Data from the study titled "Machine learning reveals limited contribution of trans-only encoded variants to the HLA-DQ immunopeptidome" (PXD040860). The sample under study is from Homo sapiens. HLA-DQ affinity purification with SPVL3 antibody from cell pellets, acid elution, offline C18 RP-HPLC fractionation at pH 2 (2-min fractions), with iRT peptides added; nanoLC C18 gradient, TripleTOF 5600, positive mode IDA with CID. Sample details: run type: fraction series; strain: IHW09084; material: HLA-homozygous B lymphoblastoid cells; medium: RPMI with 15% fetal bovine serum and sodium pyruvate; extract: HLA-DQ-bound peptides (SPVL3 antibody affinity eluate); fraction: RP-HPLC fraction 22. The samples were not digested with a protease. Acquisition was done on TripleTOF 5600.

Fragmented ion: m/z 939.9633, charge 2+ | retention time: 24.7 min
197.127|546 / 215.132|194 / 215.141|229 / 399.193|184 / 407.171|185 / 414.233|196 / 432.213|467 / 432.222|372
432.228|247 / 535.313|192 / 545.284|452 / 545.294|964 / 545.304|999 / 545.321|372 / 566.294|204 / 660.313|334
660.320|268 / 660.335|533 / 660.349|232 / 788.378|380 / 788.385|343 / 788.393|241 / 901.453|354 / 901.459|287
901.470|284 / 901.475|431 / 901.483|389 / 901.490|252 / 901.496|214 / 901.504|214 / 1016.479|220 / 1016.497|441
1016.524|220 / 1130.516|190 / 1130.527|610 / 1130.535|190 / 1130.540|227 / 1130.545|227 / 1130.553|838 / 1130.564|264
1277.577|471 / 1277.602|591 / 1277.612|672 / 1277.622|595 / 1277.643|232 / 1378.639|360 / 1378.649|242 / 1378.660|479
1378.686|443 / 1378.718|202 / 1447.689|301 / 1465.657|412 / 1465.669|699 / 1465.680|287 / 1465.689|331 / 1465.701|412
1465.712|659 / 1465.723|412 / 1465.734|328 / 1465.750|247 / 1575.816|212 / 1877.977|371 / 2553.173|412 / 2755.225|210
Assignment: ITAQSTFNDLQDLREQ 99%
Theoretical neutral mass: 1877.9119 Da; Precursor error: +0.1 ppm; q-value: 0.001; Order taken from the database: I1-T2, A3-Q4, R14-Q16
Ion assignments:
| m/z | ion |
|---|---|
| 545.304 | y4 |
| 1277.612 | y10 |
| 197.127 | b2-H2O |
| 660.335 | y5 |
| 1378.660 | y11 |
| 1016.497 | y8 |
| 901.475 | y7 |
| 788.378 | y13-H2O 2+ |
| 432.222 | y3 |
| 1465.689 | y12 |
| 1447.689 | b13 |
| 788.393 | y6 |
| 215.141 | b2 |
| 1130.545 | y9 |
| 414.233 | b4 |